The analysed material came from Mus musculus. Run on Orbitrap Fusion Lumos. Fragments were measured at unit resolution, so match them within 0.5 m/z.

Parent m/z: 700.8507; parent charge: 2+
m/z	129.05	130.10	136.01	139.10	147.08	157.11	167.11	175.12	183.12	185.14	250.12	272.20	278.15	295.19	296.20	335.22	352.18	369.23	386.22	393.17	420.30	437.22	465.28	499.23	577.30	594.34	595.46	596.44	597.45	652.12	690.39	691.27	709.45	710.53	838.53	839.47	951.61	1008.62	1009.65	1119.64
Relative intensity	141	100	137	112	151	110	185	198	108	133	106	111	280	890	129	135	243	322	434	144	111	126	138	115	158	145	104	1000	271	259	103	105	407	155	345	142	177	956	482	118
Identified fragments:
175.12	y1
386.22	y3
499.23	y4
596.44	y5
709.45	y6
838.53	y7
951.61	y8
1008.62	y9
393.17	b3
157.11	y1-H2O
272.20	y2-NH3
369.23	y3-NH3
1119.64	y10-NH3
167.11	b2-H3PO4
295.19	b3-H3PO4
352.18	b4-H3PO4
465.28	b5-H3PO4
594.34	b6-H3PO4
652.12	p-H3PO4^2
597.45	y5+i
710.53	y6+i
839.47	y7+i
1009.65	y9+i
Proposed peptides: {"S(ph)PQGLELPLPNR": 0.99}
PTMs: phosphorylation on S1
Precursor error: +0.5 ppm
Explained intensity: 77%
Bond coverage: 8 of 11
Protein match: Ankyrin-2 (Ank2, Q8C8R3)
Organism: Mus musculus
Neutral mass: 1399.687 Da
Stretches of unproven order: S1-Q3, P10-N11